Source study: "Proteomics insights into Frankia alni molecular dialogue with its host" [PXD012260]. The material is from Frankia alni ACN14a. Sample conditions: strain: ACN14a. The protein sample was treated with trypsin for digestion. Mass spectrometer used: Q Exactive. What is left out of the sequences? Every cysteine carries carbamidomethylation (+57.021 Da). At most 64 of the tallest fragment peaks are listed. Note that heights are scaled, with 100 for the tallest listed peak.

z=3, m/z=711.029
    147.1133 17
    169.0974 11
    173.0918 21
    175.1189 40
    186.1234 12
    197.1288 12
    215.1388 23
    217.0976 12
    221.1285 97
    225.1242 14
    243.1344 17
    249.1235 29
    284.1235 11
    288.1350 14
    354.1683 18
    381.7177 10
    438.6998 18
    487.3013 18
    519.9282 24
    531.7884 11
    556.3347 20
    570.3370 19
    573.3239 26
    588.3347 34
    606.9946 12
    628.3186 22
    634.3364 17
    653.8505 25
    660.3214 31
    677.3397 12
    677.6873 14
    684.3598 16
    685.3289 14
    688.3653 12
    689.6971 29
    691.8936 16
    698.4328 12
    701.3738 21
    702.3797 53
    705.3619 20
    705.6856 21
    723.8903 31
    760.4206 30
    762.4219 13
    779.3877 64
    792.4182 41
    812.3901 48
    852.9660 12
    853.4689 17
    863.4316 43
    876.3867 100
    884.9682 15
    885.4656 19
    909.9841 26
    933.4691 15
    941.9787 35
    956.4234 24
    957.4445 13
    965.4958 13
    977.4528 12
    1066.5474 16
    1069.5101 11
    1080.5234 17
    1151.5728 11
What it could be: {"TFNGQHGVDLGKDKM[+15.9949]ALQR": "high"}
Modifications: oxidation on M15
Explained intensity: 45%
Cleavages seen: 10 of 18
Protein: Chaperone protein DnaK (dnaK, Q0RBC4)
Location: 215-233
Species: Frankia alni
Order not shown by the fragments: T1-F2, G4-Q5, G7-D9, G11-D13, A16-Q18
Peak annotations:
ion	m/z
y1	175.1189
y4	487.3013
y5	634.3364
y6	762.4219
y6 2+	381.7177
y9 2+	531.7884
y10 2+	588.3347
y13 2+	723.8903
y14 2+	792.4182
y16 2+	884.9682
y17 2+	941.9787
b2	249.1235
b9	956.4234
b10	1069.5101
b13 2+	685.3289
y5-CH4SO	570.3370
y6-CH4SO	698.4328
y10-CH4SO 2+	556.3347
y13-CH4SO 2+	691.8936
y14-CH4SO 2+	760.4206
y16-CH4SO 2+	852.9660
y17-CH4SO 2+	909.9841
y17-NH3 2+	933.4691
a2	221.1285
p-CH4SO 3+	689.6971
p-NH3 3+	705.3619
y16-CH4SO 2+ 13C	853.4689
y16 2+ 13C	885.4656